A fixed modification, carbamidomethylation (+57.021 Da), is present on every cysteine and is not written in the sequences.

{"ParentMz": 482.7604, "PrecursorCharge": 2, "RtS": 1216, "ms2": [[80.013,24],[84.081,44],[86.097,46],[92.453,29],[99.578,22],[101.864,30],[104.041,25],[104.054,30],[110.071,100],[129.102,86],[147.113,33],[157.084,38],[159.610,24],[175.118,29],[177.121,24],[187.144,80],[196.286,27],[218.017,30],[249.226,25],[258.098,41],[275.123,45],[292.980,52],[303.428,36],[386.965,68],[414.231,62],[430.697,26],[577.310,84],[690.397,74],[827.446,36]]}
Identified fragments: y1 = 175.118, y5 = 577.310, y6 = 690.397, y7 = 827.446, y7++ = 414.231, b2 = 275.123, immonium L/I = 86.097, immonium M = 104.054, immonium H = 110.071
Plausible peptides: {"HHIMLSAR": "high"}
Modifications: none
Calculated monoisotopic mass: 963.5073 Da
Backbone bonds with an ion: 4 of 7
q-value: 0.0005
Organism: Bacillus atrophaeus
Order not shown by the fragments: M4-A7

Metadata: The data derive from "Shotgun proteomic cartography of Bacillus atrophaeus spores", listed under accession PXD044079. The origin of the sample is Bacillus atrophaeus ATCC 9372. Protein cleavage by trypsin. Which instrument? Q Exactive HF.